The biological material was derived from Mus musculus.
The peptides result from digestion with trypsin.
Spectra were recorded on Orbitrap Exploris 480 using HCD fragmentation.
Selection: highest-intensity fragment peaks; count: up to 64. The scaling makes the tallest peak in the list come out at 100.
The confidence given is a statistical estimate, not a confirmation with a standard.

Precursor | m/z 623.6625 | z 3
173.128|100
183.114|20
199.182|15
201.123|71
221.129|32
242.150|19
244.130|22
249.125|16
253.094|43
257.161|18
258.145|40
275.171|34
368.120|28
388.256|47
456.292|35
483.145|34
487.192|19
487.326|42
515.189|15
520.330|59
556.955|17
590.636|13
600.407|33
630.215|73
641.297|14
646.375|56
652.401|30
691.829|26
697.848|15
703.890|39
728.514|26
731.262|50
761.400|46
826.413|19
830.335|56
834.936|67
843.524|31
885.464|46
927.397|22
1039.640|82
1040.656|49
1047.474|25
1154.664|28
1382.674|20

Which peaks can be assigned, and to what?
275.171  y2
388.256  y3
487.326  y4
600.407  y5
728.514  y6
843.524  y7
1039.640  y9
520.330  y9^2
1154.664  y10
646.375  y11^2
703.890  y12^2
761.400  y13^2
834.936  y14^2
885.464  y15^2
201.123  b2
830.335  b7
927.397  b8
1382.674  b12
691.829  b12^2
257.161  y2-H2O
258.145  y2-NH3
826.413  y14-NH3^2
183.114  b2-H2O
173.128  a2
221.129  int(TF-CO)
242.150  int(LQ)
244.130  int(DK)
249.125  int(TF)
253.094  int(DH)
368.120  int(DDH)
483.145  int(DDHD)
515.189  int(FDDH)
652.401  int(PVDKIV)

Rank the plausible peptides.
VTFDDHDPVDKIVLQK
Confidence: confident
Alternatives: -